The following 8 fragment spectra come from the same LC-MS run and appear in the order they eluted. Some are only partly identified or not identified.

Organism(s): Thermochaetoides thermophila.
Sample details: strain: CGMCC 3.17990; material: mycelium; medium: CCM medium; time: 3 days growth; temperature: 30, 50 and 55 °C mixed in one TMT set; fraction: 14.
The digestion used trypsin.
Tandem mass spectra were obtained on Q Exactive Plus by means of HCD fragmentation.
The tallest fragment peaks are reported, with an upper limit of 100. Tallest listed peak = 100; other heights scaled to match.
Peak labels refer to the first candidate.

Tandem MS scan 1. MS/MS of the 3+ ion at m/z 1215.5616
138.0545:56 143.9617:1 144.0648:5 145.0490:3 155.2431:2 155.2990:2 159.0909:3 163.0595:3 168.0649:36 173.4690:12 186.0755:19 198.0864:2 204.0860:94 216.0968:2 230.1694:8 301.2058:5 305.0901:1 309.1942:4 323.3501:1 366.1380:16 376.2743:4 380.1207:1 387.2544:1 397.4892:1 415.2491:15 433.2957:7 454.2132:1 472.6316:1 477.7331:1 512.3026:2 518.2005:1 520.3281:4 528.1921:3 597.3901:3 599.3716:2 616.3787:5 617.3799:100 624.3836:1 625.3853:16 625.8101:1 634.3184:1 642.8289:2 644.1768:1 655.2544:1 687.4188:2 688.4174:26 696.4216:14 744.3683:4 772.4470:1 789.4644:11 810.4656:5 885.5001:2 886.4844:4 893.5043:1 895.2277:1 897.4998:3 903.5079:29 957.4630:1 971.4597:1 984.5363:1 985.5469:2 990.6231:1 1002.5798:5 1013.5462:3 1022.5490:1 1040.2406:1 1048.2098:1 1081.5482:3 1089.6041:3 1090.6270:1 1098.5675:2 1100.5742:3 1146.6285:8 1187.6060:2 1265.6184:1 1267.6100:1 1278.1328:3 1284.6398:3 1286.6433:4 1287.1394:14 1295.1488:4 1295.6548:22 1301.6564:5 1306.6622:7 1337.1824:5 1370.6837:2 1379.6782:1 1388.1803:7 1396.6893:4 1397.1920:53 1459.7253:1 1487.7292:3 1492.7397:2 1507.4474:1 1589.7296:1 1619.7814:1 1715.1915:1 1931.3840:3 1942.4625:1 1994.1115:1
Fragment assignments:
617.3799 y4
204.0860 HexNAc oxonium
138.0545 HexNAc fragment oxonium
1397.1920 Y1^2+
168.0649 HexNAc-2H2O oxonium
903.5079 y7
688.4174 y5
1295.6548 Y0^2+
186.0755 HexNAc-H2O oxonium
625.3853 b4
366.1380 HexHexNAc oxonium
415.2491 b2
696.4216 b5
789.4644 y6
230.1694 tag ion
1146.6285 y10
1306.6622 y11
433.2957 y2
810.4656 b6
144.0648 HexNAc fragment oxonium
1002.5798 y8
301.2058 b1
520.3281 y3
309.1942 y4^2+
886.4844 y7-NH3
376.2743 y1
597.3901 a4
1089.6041 y9
159.0909 W immonium
1284.6398 b10
897.4998 b7
528.1921 Hex2HexNAc oxonium
1081.5482 b9-NH3
885.5001 y7-H2O
1098.5675 b9
1492.7397 y12
985.5469 y8-NH3
216.0968 internal NT
512.3026 b3
198.0864 internal NT-H2O
599.3716 y4-H2O
387.2544 a2
305.0901 internal C[Carbamidomethyl]GS
984.5363 b8
Assignment: [TMT6plex]-ANPIANSSNWC[Carbamidomethyl]GSVNTAPSGK[TMT6plex] and an N-glycan of composition HexNAc2Hex4 (+1054.370 Da), position not fixed by the fragments - 90%
Neutral mass: 3643.663 Da

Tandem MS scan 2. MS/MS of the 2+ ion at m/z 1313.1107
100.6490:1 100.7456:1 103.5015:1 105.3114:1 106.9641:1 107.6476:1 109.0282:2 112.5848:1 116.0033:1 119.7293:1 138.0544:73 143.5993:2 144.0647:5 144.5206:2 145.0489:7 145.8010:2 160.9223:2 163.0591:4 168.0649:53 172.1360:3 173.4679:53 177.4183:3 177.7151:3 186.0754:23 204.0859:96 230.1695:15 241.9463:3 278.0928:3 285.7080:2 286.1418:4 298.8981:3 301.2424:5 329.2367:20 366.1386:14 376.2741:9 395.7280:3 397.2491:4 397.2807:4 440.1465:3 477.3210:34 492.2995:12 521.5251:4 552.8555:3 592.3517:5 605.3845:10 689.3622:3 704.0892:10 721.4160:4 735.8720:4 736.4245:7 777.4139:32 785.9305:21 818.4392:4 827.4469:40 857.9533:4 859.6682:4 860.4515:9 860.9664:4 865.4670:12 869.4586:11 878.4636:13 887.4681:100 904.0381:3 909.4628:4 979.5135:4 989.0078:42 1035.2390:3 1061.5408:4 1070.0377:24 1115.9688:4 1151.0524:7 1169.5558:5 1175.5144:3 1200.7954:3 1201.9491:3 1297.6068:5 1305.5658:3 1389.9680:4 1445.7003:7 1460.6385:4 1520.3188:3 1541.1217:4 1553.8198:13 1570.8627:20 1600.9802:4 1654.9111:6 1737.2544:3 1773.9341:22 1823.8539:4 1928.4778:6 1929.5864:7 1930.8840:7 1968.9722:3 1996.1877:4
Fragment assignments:
887.4681 Y1^2+
204.0859 HexNAc oxonium
138.0544 HexNAc fragment oxonium
168.0649 HexNAc-2H2O oxonium
989.0078 Y2^2+
477.3210 y2
1070.0377 Y3^2+
186.0754 HexNAc-H2O oxonium
1773.9341 Y1
785.9305 Y0^2+
1570.8627 Y0
329.2367 b1
230.1695 tag ion
366.1386 HexHexNAc oxonium
865.4670 b5
492.2995 b2
605.3845 b3
376.2741 y1
1151.0524 Y4^2+
736.4245 b4
144.0647 HexNAc fragment oxonium
301.2424 a1
592.3517 y3
979.5135 b6
1061.5408 y7-H2O
689.3622 y4-NH3
Assignment: [TMT6plex]-VYLMEN[Glycan:HexNAc2Hex4]DTK[TMT6plex] - 90%
Monoisotopic mass: 2624.2179 Da | Explained intensity: 63% | Organism: Chaetomium thermophilum | Neutral mass: 2624.207 Da

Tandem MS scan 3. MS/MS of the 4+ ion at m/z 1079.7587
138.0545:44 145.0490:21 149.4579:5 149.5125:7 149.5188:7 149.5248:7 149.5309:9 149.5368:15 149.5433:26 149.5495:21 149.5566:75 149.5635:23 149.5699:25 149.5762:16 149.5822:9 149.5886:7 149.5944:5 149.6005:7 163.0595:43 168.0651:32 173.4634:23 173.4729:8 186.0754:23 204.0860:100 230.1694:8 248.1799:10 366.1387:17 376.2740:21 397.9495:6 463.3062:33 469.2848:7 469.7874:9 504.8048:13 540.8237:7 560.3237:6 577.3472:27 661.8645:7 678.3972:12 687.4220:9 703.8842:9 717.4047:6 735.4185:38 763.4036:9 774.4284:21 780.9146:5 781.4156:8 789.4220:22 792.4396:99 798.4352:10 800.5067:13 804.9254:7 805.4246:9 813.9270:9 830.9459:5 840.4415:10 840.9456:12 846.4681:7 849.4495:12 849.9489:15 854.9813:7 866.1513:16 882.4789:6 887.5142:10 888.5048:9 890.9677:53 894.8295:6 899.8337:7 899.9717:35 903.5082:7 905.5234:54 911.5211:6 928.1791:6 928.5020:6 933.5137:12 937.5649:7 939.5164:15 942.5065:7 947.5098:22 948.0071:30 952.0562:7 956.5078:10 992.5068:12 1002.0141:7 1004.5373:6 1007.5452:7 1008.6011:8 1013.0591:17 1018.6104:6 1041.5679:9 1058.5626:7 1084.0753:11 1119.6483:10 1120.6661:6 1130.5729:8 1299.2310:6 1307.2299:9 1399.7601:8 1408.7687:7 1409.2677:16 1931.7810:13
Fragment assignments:
204.0860 HexNAc oxonium
792.4396 y6
905.5234 y7
138.0545 HexNAc fragment oxonium
735.4185 y5
463.3062 y2
168.0651 HexNAc-2H2O oxonium
577.3472 y3
186.0754 HexNAc-H2O oxonium
789.4220 b14-H2O^2+
774.4284 y6-H2O
376.2740 y1
366.1387 HexHexNAc oxonium
1409.2677 Y1^2+ isotope
939.5164 Y1^3+
504.8048 b8^2+
800.5067 b6
678.3972 y4
1084.0753 y20-NH3^2+
1119.6483 y9
798.4352 b14^2+
887.5142 y7-H2O
1307.2299 Y0^2+
687.4220 b5
888.5048 y7-NH3
469.7874 b7^2+ isotope
230.1694 tag ion
1008.6011 b8
937.5649 b7
1408.7687 Y1^2+
469.2848 b7^2+
846.4681 b15-NH3^2+
854.9813 b15^2+
661.8645 b11^2+
1018.6104 y8
717.4047 y5-H2O
911.5211 b16^2+
Assignment: [TMT6plex]-LSGVTIHAAN[Glycan:HexNAc2Hex8]ETATILGGTNSK[TMT6plex] - 90%
Monoisotopic mass: 4315.0353 Da | Explained intensity: 48% | Organism: Chaetomium thermophilum | Neutral mass: 4315.006 Da

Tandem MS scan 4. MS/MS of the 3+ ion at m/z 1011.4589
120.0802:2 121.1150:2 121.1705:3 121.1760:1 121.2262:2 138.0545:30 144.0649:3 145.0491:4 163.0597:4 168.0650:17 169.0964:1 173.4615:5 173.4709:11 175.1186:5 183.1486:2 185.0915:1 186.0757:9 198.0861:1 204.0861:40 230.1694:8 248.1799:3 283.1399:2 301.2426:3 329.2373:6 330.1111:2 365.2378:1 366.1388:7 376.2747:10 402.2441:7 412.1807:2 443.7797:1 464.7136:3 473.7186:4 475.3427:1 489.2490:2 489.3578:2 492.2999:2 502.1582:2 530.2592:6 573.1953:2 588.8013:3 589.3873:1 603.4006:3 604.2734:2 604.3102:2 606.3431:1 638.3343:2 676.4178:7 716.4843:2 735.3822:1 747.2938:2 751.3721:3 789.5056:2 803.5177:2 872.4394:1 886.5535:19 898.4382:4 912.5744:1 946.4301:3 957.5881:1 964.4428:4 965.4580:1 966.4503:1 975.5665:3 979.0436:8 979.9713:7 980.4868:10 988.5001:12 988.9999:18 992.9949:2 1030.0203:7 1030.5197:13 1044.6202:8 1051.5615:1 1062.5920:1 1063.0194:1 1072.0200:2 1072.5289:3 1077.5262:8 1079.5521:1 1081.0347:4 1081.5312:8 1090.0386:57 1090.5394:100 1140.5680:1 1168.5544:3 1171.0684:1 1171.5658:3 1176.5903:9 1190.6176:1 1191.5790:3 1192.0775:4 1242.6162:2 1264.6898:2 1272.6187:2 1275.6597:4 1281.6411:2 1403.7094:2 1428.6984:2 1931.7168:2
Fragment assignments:
1090.5394 Y1^2+ isotope
1090.0386 Y1^2+
204.0861 HexNAc oxonium
138.0545 HexNAc fragment oxonium
988.9999 Y0^2+ isotope
168.0650 HexNAc-2H2O oxonium
988.5001 Y0^2+
186.0757 HexNAc-H2O oxonium
230.1694 tag ion
402.2441 y3
366.1388 HexHexNAc oxonium
329.2373 b1
175.1186 y1
1192.0775 Y2^2+ isotope
898.4382 y7
751.3721 y6
301.2426 a1
1191.5790 Y2^2+
144.0649 HexNAc fragment oxonium
120.0802 F immonium
492.2999 b2
1140.5680 y9
735.3822 b4
606.3431 b3
Assignment: [TMT6plex]-VYN[Glycan:HexNAc2Hex4]ETELFFSDNLR as its M+2 isotope - 90%
Monoisotopic mass: 3029.3590 Da | Explained intensity: 57% | Organism: Chaetomium thermophilum | Neutral mass: 3031.355 Da (M+2 peak)

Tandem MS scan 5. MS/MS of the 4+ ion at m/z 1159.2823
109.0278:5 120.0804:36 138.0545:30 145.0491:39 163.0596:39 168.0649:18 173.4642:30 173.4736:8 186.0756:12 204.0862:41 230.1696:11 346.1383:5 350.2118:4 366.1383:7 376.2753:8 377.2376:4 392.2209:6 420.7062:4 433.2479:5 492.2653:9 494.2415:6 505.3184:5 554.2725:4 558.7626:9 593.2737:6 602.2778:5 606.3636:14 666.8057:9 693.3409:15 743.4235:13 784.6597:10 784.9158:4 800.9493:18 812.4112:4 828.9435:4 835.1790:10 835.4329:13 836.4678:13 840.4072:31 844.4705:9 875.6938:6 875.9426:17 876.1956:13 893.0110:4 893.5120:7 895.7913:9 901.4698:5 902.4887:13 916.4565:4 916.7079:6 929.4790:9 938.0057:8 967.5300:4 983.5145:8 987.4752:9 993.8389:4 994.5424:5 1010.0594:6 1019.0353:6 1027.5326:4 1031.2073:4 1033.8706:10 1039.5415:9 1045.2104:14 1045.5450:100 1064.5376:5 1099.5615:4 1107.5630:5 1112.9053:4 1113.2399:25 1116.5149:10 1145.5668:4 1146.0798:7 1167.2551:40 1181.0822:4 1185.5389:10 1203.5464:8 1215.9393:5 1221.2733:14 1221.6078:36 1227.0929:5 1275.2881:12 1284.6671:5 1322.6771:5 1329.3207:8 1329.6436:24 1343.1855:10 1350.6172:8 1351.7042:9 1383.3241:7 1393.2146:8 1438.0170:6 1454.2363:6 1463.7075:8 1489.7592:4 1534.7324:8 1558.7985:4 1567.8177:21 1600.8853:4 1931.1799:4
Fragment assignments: none
Assignment: unknown
Neutral mass: 4633.100 Da

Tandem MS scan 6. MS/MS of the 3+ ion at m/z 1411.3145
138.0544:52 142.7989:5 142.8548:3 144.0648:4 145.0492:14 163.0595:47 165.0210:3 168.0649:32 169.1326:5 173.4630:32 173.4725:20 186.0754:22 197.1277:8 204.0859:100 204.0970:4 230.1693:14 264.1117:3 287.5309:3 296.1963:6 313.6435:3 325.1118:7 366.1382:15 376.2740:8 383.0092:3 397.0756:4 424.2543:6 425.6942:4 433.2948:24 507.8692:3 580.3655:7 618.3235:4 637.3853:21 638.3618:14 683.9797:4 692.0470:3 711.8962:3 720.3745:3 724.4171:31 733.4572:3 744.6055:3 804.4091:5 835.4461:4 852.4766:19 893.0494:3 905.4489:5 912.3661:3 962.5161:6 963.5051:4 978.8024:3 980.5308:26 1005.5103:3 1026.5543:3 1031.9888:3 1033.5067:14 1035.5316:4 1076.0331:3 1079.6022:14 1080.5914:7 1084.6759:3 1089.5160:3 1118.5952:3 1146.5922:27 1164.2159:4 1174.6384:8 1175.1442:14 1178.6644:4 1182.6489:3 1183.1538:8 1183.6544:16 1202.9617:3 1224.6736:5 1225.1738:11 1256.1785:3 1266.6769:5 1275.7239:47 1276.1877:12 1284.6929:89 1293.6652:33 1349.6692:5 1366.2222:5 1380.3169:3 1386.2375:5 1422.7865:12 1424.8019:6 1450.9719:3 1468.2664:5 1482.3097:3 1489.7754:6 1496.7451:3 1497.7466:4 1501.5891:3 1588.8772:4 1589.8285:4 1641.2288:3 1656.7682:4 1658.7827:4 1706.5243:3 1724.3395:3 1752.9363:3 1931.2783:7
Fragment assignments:
204.0859 HexNAc oxonium
1284.6929 Y1^2+
138.0544 HexNAc fragment oxonium
1275.7239 y10
168.0649 HexNAc-2H2O oxonium
724.4171 y5
980.5308 y7
433.2948 y2
186.0754 HexNAc-H2O oxonium
637.3853 y4
852.4766 y6
1183.6544 Y0^2+ isotope
366.1382 HexHexNAc oxonium
1079.6022 y8
638.3618 y10^2+
230.1693 tag ion
1422.7865 y11
1183.1538 Y0^2+
376.2740 y1
197.1277 internal PV
580.3655 y3
424.2543 internal PVVQ
962.5161 y7-H2O
296.1963 internal PVV
169.1326 internal PV-CO
1386.2375 Y2^2+
144.0648 HexNAc fragment oxonium
963.5051 y7-NH3
835.4461 y6-NH3
1178.6644 y9
711.8962 y11^2+
Assignment: [TMT6plex]-AN[Glycan:HexNAc2Hex9]WTQLFPVVQQSGFGK[TMT6plex] as its M+2 isotope - 90%
Monoisotopic mass: 4228.9338 Da | Explained intensity: 58% | Organism: Chaetomium thermophilum | Neutral mass: 4230.922 Da (M+2 peak)

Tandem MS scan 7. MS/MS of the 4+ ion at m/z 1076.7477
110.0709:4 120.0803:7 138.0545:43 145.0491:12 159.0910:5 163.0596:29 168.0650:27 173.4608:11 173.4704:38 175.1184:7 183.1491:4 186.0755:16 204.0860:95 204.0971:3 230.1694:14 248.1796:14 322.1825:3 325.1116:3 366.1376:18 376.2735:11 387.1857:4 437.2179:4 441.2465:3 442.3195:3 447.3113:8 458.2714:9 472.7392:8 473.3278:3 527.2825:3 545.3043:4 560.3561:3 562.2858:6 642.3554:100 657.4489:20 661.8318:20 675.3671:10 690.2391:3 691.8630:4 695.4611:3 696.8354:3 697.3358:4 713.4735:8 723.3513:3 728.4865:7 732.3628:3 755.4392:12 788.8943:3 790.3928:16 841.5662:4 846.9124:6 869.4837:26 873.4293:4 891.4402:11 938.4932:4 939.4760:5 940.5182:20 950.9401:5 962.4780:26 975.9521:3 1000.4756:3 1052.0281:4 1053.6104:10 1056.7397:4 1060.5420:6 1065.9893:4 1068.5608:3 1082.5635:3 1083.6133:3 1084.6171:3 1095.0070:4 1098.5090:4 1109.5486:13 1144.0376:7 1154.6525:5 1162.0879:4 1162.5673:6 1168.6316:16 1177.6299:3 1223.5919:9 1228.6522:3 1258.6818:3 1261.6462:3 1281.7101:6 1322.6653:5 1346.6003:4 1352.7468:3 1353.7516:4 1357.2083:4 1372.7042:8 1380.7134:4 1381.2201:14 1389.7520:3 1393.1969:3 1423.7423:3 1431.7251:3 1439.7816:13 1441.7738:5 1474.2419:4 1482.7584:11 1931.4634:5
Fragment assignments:
642.3554 y6
204.0860 HexNAc oxonium
138.0545 HexNAc fragment oxonium
168.0650 HexNAc-2H2O oxonium
962.4780 b7
869.4837 y8
940.5182 y9
366.1376 HexHexNAc oxonium
1168.6316 y11
790.3928 b5
186.0755 HexNAc-H2O oxonium
1381.2201 Y0^2+
230.1694 tag ion
1109.5486 b8
1439.7816 y14
755.4392 y7
1482.7584 Y1^2+
891.4402 b6
675.3671 b4
1053.6104 y10
1223.5919 b9
458.2714 y4
120.0803 F immonium
175.1184 y1
1281.7101 y12
562.2858 b3
1322.6653 b10
387.1857 internal SALD
545.3043 y5
1353.7516 y13 isotope
873.4293 b6-H2O
1352.7468 y13
441.2465 y4-NH3
1177.6299 y23-H2O^2+
Assignment: [TMT6plex]-C[Carbamidomethyl]TALDTAFN[Glycan:HexNAc2Hex7]VSALDLANLPSPSVR as its M+2 isotope - 90%
Monoisotopic mass: 4300.9604 Da | Explained intensity: 60% | Organism: Chaetomium thermophilum | Neutral mass: 4302.962 Da (M+2 peak)

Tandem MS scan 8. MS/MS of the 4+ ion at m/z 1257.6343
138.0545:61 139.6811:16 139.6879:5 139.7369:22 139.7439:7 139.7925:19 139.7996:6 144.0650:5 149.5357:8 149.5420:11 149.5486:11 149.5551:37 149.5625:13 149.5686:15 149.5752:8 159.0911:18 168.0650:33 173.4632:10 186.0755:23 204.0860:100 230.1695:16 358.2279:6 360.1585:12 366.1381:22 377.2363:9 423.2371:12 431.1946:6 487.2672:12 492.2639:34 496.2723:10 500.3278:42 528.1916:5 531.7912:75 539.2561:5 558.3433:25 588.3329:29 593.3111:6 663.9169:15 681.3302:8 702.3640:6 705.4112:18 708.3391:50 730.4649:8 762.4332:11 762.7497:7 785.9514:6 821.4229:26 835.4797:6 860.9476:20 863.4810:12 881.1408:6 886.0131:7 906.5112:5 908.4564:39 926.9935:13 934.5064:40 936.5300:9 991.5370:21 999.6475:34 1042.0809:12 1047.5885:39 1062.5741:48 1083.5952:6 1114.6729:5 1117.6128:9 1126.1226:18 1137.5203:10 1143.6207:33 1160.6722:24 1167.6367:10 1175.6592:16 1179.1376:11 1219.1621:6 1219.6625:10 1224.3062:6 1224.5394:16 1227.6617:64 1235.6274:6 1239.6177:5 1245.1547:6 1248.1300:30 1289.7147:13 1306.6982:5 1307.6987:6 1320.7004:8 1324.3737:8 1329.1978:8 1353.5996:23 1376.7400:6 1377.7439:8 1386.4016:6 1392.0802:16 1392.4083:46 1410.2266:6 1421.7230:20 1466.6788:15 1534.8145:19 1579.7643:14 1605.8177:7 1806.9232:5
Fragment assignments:
204.0860 HexNAc oxonium
138.0545 HexNAc fragment oxonium
1062.5741 b8
1392.4083 Y1^3+ isotope
500.3278 y7^2+
999.6475 y7
168.0650 HexNAc-2H2O oxonium
558.3433 b3
186.0755 HexNAc-H2O oxonium
366.1381 HexHexNAc oxonium
991.5370 b7
1421.7230 b11
1534.8145 b12
705.4112 b4
1126.1226 y19^2+
159.0911 W immonium
1392.0802 Y1^3+
1175.6592 b9
230.1695 tag ion
663.9169 y10^2+
863.4810 b6
1042.0809 y17^2+
360.1585 internal IMD
762.4332 b5
1219.6625 y20^2+ isotope
936.5300 y15^2+
1117.6128 y19-NH3^2+
1324.3737 Y0^3+
730.4649 y5
886.0131 y14^2+
835.4797 y13^2+
1219.1621 y20^2+
1307.6987 b10 isotope
785.9514 y12^2+
358.2279 b1
431.1946 internal AIMD
1306.6982 b10
1114.6729 y8
528.1916 Hex2HexNAc oxonium
144.0650 HexNAc fragment oxonium
Assignment: [TMT6plex]-QTVFGTQAIMDLWPAPN[Glycan:HexNAc2Hex4]TTVEDVIDIRPVASK[TMT6plex] as its M+2 isotope - 90%
Monoisotopic mass: 5024.4980 Da | Explained intensity: 44% | Organism: Chaetomium thermophilum | Neutral mass: 5026.508 Da (M+2 peak)